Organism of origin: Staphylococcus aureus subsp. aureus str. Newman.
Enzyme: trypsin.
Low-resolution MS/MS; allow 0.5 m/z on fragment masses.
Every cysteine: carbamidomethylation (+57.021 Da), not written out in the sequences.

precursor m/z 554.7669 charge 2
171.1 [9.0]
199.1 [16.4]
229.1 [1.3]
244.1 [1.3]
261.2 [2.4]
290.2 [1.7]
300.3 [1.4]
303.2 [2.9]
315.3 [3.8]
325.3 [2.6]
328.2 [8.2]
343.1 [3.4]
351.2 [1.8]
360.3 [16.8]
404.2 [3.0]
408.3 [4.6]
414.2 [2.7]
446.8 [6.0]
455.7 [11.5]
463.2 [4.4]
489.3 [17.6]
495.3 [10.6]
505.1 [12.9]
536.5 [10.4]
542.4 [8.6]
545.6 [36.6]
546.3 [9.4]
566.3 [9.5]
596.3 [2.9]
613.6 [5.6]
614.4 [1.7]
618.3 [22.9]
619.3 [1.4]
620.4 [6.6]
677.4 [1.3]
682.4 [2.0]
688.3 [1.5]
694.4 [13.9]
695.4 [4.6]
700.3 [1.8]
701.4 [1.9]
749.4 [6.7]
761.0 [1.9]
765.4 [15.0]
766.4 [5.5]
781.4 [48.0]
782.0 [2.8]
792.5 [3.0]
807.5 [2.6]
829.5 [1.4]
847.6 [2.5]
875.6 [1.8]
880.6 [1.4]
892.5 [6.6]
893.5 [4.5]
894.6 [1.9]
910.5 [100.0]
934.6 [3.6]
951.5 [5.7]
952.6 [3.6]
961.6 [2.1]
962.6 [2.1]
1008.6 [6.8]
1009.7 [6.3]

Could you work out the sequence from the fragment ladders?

From precursor m/z 554.7669 and charge 2+, the neutral mass comes to 1107.519 Da.

For the y series, read from the C-terminus and start from water plus a proton (19.018):
y2 303.2: +284.2 = a gap (could be F + H, or H + M(+15.99), or K/Q + R, in either order)
y3 360.3: +57.1 = G
y4 489.3: +129.0 = E
y5 618.3: +129.0 = E
y6 781.4: +163.1 = Y
y7 910.5: +129.1 = E
The last y ion falls 198.0 short of MH+, which corresponds to a gap (could be P + T, or V + V, in either order)

Reading the b ions from the N-terminus, with a proton (1.007) as the start:
b2 199.1: +198.1 = a gap (could be P + T, or V + V, in either order)
b3 328.2: +129.1 = E
b5 620.4: +292.2 = a gap (could be E + Y, in either order)
b6 749.4: +129.0 = E
b8 934.6: +185.2 = a gap (could be A + N, or G + K/Q, in either order)
Delta (MH+ - H2O - last b): 155.9 = R

Given the precursor mass, the b ion at 934.6 and the y ion at 303.2 break bonds that are 128.3 apart: K/Q

The steps fix [gap 198.1]EYEEG(K/Q)R, where a mass stands for residues that they leave open.

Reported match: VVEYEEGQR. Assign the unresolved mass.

198.1: VV, 198.137 by calculation
Peptide mass: 1107.520 Da (calculated).

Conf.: 99%
Labelled peaks:
910.5	y7
781.4	y6
545.6	p-H2O²⁺
618.3	y5
489.3	y4
360.3	y3
199.1	b2
455.7	y7²⁺
171.1	a2
328.2	b3
749.4	b6
620.4	b5
892.5	y7-H2O
934.6	b8
303.2	y2
619.3	y5 M+1